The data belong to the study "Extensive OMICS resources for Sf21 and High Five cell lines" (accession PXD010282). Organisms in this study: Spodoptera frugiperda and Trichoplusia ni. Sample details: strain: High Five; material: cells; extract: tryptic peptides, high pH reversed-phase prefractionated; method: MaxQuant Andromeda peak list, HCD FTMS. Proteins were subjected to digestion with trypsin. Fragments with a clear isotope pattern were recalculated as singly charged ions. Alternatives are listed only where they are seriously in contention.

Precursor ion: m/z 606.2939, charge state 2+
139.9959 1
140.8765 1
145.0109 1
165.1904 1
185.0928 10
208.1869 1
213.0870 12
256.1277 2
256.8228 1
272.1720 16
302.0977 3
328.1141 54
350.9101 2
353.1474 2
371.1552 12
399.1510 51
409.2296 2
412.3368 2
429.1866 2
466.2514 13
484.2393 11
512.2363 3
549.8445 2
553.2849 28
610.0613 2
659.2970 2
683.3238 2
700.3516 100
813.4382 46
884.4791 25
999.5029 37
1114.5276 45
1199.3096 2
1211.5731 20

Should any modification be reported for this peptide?
No, none to report.

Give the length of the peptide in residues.
Peptide length = 11 residues.

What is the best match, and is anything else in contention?
PDDAIFSGHPR (high)

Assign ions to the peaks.
700.3516: y6+
328.1141: b3+
399.1510: b4+
813.4382: y7+
1114.5276: y10+
999.5029: y9+
553.2849: y5+
884.4791: y8+
1211.5731: prec+
272.1720: y2+
466.2514: y4+
213.0870: b2+
371.1552: a4+
484.2393: a5+
185.0928: a2+
512.2363: b5+
302.0977: DDA internal
409.2296: y3+
683.3238: y6-NH3+
429.1866: FSGH internal
659.2970: b6+